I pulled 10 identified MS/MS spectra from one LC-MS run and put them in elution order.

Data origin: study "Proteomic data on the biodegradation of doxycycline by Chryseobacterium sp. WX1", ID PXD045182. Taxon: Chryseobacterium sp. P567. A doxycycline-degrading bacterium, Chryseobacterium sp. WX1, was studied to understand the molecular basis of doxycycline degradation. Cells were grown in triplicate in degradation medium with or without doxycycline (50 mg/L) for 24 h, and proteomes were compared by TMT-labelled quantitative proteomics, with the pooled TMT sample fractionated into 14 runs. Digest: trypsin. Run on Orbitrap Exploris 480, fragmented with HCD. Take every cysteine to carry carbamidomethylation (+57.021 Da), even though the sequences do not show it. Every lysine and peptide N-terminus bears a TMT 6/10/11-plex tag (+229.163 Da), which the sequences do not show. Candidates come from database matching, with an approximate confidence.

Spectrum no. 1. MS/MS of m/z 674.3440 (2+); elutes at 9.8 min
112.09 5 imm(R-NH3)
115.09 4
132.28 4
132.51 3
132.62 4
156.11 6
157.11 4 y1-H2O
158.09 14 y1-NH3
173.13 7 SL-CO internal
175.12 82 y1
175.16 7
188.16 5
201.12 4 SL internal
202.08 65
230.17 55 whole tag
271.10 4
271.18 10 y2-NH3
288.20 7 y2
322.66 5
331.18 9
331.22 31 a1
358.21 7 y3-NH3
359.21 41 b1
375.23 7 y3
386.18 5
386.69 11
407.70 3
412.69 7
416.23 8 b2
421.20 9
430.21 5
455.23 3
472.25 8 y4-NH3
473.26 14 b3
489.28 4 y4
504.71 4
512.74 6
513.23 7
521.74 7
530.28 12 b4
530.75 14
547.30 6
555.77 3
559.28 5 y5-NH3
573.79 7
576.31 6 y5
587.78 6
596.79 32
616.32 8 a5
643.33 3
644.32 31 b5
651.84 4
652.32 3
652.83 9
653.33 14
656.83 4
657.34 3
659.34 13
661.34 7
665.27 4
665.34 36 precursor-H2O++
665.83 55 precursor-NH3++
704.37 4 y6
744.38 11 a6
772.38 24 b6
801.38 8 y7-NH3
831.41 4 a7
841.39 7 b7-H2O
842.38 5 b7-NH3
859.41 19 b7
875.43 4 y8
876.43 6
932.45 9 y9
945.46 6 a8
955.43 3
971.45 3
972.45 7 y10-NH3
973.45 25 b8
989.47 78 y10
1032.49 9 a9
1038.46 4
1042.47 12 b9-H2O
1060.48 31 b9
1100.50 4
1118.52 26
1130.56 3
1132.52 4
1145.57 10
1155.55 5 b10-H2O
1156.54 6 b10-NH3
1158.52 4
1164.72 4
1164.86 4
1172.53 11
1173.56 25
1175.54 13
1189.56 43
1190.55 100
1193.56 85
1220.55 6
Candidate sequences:
1) EGGGNQSNSLR	99%
Formula: C50[13C]4H91N18[15N]O21; Theoretical neutral mass: 1346.6741 Da; Error: -0.5 ppm; Order taken from the database: none

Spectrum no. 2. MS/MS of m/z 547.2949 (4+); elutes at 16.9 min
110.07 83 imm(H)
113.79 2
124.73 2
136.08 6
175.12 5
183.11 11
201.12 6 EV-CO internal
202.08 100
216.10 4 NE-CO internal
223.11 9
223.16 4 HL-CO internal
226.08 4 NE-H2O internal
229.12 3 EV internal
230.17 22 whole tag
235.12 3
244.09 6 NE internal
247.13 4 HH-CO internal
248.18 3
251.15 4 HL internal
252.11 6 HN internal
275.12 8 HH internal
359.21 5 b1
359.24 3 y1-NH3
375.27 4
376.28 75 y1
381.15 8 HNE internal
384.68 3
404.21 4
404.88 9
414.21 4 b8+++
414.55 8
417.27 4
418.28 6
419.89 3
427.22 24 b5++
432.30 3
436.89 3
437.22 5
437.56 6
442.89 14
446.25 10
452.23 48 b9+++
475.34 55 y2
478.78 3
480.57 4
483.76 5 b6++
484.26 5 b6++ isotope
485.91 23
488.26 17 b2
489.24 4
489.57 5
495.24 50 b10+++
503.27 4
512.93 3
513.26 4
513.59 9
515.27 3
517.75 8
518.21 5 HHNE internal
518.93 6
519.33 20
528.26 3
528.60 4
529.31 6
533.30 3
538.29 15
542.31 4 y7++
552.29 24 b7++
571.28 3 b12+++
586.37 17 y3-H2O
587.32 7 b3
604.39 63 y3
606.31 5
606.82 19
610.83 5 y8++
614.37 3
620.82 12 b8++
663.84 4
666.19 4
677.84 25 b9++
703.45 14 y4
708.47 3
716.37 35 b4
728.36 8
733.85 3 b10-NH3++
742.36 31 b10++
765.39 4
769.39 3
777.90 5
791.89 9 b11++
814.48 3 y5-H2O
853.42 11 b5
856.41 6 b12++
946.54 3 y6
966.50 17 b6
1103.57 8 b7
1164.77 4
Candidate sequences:
1) EEVEHLHHNEVEVK	99%
Formula: C90[13C]8H154N24[15N]2O30; Theoretical neutral mass: 2185.1533 Da; Error: -1.3 ppm; Order taken from the database: none

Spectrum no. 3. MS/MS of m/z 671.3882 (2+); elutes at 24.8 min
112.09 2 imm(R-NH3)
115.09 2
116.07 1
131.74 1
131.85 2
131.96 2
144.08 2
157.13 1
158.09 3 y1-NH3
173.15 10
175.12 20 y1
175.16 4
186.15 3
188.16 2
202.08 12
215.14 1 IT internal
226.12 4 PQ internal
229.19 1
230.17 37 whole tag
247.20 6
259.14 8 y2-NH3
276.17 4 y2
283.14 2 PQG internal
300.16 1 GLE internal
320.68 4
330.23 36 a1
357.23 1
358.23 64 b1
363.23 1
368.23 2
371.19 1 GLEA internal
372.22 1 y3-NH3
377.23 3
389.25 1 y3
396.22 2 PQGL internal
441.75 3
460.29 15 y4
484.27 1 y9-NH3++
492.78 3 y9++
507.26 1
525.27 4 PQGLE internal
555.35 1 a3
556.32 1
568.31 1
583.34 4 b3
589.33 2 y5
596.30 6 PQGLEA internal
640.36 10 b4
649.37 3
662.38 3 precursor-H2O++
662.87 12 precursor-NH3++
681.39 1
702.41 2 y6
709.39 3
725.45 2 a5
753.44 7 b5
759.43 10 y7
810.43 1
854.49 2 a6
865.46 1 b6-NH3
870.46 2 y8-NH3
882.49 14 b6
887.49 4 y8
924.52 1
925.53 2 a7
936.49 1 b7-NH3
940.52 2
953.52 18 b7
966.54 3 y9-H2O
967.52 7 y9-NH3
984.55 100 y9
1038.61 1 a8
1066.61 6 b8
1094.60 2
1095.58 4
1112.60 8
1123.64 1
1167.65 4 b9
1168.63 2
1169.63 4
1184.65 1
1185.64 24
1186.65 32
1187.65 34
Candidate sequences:
1) QPQGLEAITR	99%
Formula: C55[13C]4H101N16[15N]O18; Theoretical neutral mass: 1340.7615 Da; Error: +0.3 ppm; Protein: TonB-dependent siderophore receptor (EU348_12360, A0A411DNI3); Residues: 44-53; Order taken from the database: none

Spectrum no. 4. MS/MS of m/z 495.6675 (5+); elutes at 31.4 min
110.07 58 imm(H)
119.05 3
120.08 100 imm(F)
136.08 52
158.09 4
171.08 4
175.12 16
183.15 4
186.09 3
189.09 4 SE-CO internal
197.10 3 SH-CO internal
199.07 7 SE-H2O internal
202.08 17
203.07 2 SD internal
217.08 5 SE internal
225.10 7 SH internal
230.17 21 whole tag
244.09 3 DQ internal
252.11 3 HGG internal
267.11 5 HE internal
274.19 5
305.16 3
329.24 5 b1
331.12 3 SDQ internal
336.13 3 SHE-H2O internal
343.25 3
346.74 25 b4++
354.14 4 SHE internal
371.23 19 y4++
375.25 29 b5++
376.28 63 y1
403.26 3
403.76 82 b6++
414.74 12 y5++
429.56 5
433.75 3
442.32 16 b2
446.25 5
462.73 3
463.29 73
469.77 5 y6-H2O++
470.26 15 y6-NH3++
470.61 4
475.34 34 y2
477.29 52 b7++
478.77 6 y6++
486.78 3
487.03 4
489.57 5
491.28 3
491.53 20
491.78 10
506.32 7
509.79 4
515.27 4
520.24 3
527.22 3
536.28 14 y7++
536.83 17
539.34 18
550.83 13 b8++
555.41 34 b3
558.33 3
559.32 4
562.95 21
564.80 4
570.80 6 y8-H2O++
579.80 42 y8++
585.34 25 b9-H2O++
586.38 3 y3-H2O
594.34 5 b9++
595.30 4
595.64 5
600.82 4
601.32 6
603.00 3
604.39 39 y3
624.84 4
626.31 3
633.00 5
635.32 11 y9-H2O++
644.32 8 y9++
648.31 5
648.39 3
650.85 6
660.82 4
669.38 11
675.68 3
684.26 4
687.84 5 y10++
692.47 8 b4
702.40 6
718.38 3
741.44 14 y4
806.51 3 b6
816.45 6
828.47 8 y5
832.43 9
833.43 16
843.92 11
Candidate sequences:
1) VIIHGGFFSESDQSHEVK	99%
Formula: C106[13C]8H174N26[15N]2O33; Theoretical neutral mass: 2473.3007 Da; Error: +0.2 ppm; Order taken from the database: none

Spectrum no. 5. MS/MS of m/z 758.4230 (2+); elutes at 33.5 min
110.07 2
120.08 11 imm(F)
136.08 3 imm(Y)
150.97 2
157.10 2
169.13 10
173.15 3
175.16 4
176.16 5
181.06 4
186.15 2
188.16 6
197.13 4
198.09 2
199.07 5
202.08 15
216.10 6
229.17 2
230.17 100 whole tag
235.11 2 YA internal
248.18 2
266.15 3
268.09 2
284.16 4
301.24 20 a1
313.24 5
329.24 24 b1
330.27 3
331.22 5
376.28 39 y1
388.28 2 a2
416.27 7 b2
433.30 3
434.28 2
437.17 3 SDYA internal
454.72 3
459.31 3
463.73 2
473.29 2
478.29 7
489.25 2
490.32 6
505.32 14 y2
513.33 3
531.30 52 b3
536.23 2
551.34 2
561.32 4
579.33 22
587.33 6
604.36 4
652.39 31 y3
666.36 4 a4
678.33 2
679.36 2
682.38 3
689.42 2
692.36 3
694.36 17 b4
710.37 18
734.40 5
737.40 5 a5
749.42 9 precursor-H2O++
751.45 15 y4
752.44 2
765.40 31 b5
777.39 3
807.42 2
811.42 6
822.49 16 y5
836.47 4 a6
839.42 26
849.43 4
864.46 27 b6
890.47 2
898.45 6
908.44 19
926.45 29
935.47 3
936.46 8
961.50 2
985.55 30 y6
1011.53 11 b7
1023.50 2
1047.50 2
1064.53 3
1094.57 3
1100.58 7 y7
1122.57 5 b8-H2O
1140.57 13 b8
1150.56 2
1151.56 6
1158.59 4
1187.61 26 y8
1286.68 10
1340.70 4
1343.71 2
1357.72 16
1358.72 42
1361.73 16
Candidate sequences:
1) VSDYAVFEK	99%
Formula: C65[13C]8H112N12[15N]2O20; Theoretical neutral mass: 1514.8386 Da; Error: -4.7 ppm; Order taken from the database: none

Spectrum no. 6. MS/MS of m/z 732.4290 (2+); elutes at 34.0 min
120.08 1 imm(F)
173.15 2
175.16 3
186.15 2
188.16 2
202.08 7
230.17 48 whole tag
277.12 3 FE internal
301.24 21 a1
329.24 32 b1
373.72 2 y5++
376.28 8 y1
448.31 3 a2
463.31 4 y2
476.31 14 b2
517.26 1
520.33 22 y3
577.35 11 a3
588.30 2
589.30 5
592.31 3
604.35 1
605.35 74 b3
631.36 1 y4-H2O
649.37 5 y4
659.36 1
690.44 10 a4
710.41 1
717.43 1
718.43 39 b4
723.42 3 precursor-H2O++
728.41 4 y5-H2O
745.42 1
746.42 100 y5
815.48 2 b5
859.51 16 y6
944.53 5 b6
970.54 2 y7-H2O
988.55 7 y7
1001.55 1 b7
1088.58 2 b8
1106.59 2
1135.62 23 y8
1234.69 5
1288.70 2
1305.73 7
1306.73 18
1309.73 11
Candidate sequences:
1) VFEIPEGSK	99%
Formula: C62[13C]8H112N12[15N]2O19; Theoretical neutral mass: 1462.8437 Da; Error: -0.2 ppm; Order taken from the database: none

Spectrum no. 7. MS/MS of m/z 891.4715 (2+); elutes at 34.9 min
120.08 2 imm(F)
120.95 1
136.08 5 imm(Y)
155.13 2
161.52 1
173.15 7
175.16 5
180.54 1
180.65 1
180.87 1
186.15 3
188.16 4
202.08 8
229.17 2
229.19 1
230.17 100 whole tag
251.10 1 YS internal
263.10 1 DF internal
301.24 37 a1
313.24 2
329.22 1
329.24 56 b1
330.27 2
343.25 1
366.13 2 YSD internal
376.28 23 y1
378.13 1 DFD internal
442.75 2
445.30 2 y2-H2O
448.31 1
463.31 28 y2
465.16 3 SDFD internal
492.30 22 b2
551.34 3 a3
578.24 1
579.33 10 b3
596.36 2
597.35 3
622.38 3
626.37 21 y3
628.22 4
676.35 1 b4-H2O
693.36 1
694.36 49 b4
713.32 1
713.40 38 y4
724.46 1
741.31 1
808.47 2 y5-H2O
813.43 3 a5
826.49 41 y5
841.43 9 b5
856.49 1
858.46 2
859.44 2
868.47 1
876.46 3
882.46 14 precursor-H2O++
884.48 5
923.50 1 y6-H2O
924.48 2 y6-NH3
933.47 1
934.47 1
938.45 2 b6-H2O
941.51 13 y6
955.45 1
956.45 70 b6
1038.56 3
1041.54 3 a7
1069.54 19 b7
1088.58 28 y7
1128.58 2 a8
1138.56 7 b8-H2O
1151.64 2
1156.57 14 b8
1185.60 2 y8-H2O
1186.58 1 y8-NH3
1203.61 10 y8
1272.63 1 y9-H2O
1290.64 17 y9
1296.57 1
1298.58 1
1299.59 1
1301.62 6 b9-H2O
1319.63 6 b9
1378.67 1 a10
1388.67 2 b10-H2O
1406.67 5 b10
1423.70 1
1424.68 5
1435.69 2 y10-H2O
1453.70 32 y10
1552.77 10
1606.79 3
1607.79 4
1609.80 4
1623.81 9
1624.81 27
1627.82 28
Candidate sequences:
1) VYSDFDISYSK	99%
Formula: C77[13C]8H126N14[15N]2O25; Theoretical neutral mass: 1780.9289 Da; Error: -0.3 ppm; Order taken from the database: none

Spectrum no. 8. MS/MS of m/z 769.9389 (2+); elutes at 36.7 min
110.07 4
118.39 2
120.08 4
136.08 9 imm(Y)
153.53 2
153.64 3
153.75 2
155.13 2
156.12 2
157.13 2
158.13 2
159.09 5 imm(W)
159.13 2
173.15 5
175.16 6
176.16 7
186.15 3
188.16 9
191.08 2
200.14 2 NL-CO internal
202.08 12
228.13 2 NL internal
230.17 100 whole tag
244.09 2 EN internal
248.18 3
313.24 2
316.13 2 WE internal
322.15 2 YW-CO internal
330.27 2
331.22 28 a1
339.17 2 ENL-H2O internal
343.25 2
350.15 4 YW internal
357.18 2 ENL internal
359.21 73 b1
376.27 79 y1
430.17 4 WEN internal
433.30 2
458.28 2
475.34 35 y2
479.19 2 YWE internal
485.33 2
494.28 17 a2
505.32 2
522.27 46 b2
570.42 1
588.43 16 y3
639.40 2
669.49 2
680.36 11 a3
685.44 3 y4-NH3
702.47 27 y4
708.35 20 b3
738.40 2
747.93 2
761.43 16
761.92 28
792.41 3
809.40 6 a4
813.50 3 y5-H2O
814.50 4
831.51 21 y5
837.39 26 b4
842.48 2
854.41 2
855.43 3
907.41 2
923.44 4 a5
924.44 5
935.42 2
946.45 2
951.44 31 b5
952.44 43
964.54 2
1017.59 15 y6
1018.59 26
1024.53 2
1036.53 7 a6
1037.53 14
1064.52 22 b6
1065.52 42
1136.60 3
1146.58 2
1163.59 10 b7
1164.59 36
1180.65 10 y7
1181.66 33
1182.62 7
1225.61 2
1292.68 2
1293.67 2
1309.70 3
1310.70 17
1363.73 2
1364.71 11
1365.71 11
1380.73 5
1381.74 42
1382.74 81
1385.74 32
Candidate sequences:
1) EYWENLVK	90%
Formula: C67[13C]8H113N13[15N]2O19; Theoretical neutral mass: 1537.8546 Da; Error: +5.6 ppm; Order taken from the database: none

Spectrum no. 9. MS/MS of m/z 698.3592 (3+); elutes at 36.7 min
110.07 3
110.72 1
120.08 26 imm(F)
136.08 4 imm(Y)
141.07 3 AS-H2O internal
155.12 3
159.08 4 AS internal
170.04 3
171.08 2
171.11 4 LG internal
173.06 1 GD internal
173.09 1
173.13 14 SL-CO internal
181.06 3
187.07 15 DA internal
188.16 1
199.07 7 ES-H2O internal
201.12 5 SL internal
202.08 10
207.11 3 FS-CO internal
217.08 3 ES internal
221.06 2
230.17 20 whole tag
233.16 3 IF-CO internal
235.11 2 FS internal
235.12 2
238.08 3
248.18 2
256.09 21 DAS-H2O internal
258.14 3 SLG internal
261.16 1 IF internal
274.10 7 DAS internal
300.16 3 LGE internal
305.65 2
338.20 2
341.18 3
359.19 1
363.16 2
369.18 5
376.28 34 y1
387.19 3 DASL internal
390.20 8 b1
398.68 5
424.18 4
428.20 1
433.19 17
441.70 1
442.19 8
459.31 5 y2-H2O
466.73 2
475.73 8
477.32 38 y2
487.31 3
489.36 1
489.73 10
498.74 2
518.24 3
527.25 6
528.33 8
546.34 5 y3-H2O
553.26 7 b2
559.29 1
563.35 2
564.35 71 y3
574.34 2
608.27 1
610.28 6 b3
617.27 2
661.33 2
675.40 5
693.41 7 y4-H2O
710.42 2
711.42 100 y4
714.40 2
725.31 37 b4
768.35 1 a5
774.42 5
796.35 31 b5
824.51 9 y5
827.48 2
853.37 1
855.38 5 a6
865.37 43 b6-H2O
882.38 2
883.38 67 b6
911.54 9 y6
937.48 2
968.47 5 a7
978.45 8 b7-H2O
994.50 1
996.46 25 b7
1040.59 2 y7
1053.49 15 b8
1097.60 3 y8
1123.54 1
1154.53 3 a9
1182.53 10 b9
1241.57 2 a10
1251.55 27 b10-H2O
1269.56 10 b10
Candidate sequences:
1) CYGDASLGESIFSTK	99%
Formula: C86[13C]8H147N19[15N]2O30S; Theoretical neutral mass: 2092.0553 Da; Error: +0.2 ppm; Protein: FAD-binding oxidoreductase (EG352_20970, A0A4U8VQL1); Residues: 49-63; Order taken from the database: none

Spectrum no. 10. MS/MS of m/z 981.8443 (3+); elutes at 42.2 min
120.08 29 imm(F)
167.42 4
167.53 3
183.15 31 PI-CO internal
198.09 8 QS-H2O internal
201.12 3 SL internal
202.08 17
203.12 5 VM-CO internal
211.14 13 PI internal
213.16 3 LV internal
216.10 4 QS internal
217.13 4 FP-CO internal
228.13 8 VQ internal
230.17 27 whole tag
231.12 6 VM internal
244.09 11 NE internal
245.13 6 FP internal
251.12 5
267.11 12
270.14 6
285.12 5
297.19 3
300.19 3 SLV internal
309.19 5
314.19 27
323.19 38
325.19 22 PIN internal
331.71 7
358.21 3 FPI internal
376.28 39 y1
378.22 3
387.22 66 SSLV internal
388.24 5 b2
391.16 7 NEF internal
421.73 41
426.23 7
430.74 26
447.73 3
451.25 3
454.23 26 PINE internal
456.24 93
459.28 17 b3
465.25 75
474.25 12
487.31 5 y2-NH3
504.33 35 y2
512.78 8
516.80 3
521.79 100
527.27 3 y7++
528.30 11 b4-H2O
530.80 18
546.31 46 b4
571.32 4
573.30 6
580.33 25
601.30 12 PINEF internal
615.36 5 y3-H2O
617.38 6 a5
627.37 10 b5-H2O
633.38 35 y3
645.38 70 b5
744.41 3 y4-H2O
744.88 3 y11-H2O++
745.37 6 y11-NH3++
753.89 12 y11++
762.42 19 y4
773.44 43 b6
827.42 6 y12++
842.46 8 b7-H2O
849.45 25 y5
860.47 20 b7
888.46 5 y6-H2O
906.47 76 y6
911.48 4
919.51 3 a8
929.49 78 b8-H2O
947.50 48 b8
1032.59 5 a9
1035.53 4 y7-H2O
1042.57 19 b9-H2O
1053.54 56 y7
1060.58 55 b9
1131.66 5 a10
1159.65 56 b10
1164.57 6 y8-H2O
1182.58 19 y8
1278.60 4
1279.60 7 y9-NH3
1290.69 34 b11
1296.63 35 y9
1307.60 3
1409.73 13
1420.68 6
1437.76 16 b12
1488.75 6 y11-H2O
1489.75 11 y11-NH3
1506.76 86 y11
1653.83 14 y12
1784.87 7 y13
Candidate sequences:
1) SAASVQSSLVMFPINEFGSEEQK	99%
Formula: C124[13C]8H209N29[15N]2O42S; Theoretical neutral mass: 2942.5101 Da; Error: +0.3 ppm; Order taken from the database: S1-A2, P13-I14